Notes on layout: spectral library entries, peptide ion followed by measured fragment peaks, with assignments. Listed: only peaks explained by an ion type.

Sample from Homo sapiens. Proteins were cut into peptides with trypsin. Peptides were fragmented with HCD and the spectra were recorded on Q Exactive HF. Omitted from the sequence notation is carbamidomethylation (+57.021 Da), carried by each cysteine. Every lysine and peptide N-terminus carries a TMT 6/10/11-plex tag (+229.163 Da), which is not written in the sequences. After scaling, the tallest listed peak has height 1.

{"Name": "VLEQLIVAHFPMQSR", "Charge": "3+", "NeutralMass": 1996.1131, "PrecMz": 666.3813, "mz_values": [110.072,120.081,158.092,175.119,181.108,201.106,209.103,229.101,230.170,257.140,260.106,262.151,285.135,301.243,308.172,329.238,356.172,357.159,371.193,373.183,390.210,442.323,444.191,504.226,521.250,543.371,571.366,600.292,601.276,618.303,671.429,699.424,747.361,748.344,765.371,784.513,812.508,897.598,902.430,925.593,973.467,1024.661,1072.536,1095.698,1185.620], "intensity_values": [0.666,0.122,0.052,0.110,0.055,0.059,0.128,0.067,0.193,0.118,0.030,0.030,0.096,0.068,0.071,0.183,0.068,0.135,0.028,0.045,0.028,0.208,0.033,0.035,0.040,0.045,0.433,0.023,0.122,0.603,0.138,1.000,0.024,0.058,0.289,0.102,0.695,0.028,0.161,0.257,0.157,0.096,0.130,0.044,0.029], "ann": ["H immonium","F immonium","y1-NH3","y1","int AH-CO","int PM-CO","int AH","int PM","tag ion","int HF-CO","int MQ","y2","int HF","a1","int VAH","b1","int AHF","int PMQ","int LEQ","y3-NH3","y3","b2","int PMQS","y4-NH3","y4","a3","b3","y5-H2O","y5-NH3","y5","a4","b4","y6-H2O","y6-NH3","y6","a5","b5","a6","y7","b6","y8","b7","y9","b8","y10"]}
Assignment confidence: 99%

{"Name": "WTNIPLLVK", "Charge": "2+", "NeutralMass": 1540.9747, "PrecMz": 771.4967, "mz_values": [159.092,183.149,211.144,216.098,230.170,324.228,376.276,388.254,416.250,423.297,475.344,489.302,499.286,517.297,588.429,603.345,613.330,614.313,631.340,701.511,716.429,744.424,798.565,841.480,911.648,926.566,937.537,954.560,1039.655,1067.647,1126.740,1166.716], "intensity_values": [0.036,0.091,0.162,0.062,1.000,0.163,0.474,0.135,0.267,0.033,0.235,0.053,0.027,0.185,0.185,0.156,0.097,0.017,0.729,0.056,0.273,0.333,0.493,0.021,0.033,0.028,0.017,0.068,0.016,0.044,0.030,0.016], "ann": ["W immonium","int IP-CO","int IP","int TN","tag ion","int IPL","y1","a1","b1","int PLLV","y2","a2","b2-H2O","b2","y3","a3","b3-H2O","b3-NH3","b3","y4","a4","b4","y5","b5","y6","a6","b6-NH3","b6","a7","b7","y8","b8"]}
Assignment confidence: 99%